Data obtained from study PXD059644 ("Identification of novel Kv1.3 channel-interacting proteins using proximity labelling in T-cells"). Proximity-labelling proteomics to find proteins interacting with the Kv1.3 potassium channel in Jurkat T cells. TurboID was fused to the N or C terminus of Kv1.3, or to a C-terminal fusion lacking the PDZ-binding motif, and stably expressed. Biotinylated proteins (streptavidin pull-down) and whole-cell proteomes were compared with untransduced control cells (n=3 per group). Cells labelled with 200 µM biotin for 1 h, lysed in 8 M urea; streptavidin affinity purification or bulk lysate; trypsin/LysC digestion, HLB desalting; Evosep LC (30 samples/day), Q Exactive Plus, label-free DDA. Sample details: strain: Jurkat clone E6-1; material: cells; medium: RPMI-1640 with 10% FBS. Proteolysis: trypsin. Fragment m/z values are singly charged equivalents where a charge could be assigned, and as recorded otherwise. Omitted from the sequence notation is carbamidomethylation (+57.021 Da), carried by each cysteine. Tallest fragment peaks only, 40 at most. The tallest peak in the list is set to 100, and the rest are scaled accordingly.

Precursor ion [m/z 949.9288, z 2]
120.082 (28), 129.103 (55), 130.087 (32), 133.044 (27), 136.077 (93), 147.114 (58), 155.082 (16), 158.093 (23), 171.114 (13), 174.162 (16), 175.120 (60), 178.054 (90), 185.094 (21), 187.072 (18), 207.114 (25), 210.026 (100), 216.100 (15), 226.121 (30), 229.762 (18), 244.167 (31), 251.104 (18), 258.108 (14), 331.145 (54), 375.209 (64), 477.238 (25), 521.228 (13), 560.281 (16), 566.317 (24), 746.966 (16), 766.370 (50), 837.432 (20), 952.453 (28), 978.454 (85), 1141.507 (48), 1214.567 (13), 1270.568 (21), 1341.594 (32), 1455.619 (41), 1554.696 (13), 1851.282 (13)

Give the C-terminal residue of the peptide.
That is arginine (R).

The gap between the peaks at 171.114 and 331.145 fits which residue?
The gap amounts to 160.031; the matching residue is cysteine (C) with carbamidomethylation at residue mass 160.031.

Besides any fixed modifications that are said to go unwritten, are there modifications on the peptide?
None to report.

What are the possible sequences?
LGCINAEYPDSFGHYR (high, 99%)

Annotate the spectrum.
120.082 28 imm F
129.103 55 ?
130.087 32 ?
133.044 27 imm C(cam)
136.077 93 imm Y
147.114 58 ?
155.082 16 ?
158.093 23 y1-17
171.114 13 b2
174.162 16 ?
175.120 60 y1
178.054 90 ?
185.094 21 ?
187.072 18 ?
207.114 25 ?
210.026 100 ?
216.100 15 ?
226.121 30 ?
229.762 18 ?
244.167 31 ?
251.104 18 ?
258.108 14 ?
331.145 54 b3
375.209 64 ?
477.238 25 ?
521.228 13 ?
560.281 16 ?
566.317 24 ?
746.966 16 ?
766.370 50 y6
837.432 20 ?
952.453 28 ?
978.454 85 y8
1141.507 48 y9
1214.567 13 ?
1270.568 21 y10
1341.594 32 y11
1455.619 41 y12
1554.696 13 ?
1851.282 13 ?

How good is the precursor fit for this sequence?
m/z calculated: 949.9281. Resulting error: +0.7 ppm.